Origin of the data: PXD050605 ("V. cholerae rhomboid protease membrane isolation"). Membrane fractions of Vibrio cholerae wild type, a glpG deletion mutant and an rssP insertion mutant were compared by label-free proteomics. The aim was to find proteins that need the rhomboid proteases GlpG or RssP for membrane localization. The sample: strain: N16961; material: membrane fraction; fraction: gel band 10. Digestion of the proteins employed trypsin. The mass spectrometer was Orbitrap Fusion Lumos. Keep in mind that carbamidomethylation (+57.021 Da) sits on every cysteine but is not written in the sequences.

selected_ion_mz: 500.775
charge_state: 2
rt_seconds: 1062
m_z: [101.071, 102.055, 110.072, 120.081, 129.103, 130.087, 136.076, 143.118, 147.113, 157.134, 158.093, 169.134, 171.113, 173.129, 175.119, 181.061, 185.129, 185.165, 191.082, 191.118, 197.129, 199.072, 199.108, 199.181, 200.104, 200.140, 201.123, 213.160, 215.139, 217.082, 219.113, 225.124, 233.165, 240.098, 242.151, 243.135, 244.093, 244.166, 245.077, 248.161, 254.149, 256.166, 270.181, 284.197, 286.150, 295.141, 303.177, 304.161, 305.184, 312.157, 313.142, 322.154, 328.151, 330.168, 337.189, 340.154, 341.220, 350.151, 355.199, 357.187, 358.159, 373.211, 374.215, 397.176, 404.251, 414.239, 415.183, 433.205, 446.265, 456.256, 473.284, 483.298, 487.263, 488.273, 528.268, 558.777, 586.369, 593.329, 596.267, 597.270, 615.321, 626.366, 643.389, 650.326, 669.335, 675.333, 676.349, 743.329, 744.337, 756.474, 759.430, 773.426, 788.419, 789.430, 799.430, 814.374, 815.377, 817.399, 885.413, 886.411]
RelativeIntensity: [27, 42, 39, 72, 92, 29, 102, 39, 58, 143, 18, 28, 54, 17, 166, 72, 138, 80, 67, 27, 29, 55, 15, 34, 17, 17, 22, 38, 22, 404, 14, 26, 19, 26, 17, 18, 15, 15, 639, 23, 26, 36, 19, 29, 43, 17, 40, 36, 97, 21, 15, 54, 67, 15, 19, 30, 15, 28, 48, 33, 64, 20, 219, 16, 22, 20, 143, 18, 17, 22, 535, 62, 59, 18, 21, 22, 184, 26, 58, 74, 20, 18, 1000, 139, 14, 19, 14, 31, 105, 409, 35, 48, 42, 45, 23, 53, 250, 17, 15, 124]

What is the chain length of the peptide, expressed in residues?
The peptide has 9 residues.

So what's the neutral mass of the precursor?
Using (m/z − 1.00728) × 2, the mass is 999.535 Da.

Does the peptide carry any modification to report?
No, there is none to report.

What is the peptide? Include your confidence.
* DELGIVAQR, 0.99

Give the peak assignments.
y1+: 175.119
y2+: 303.177
y3+: 374.215
y4+: 473.284
y5+: 586.369
y6+: 643.389
y7+: 756.474
b2+: 245.077
b3+: 358.159
b4+: 415.183
b5+: 528.268
y1-NH3+: 158.093
y2-NH3+: 286.150
y3-NH3+: 357.187
y4-NH3+: 456.256
y6-NH3+: 626.366
b3-H2O+: 340.154
b4-H2O+: 397.176
a2+: 217.082
a3+: 330.168
internal LG-CO: 143.118
internal LG: 171.113
internal IV-CO: 185.165
internal AQ: 200.104
internal IV: 213.160
internal EL-CO: 215.139
internal EL-H2O: 225.124
internal EL: 243.135
internal GIV: 270.181
internal LGI: 284.197
internal GIVA: 341.220
Imm-Q: 101.071
Imm-E: 102.055
Probably mixed in: LAAFYEER/2 at m/z 499.75, with b2+ 185.129, b3+ 256.166, y2+ 304.161, y3+ 433.205, y4+ 596.267, y6+ 814.374, y7+ 885.413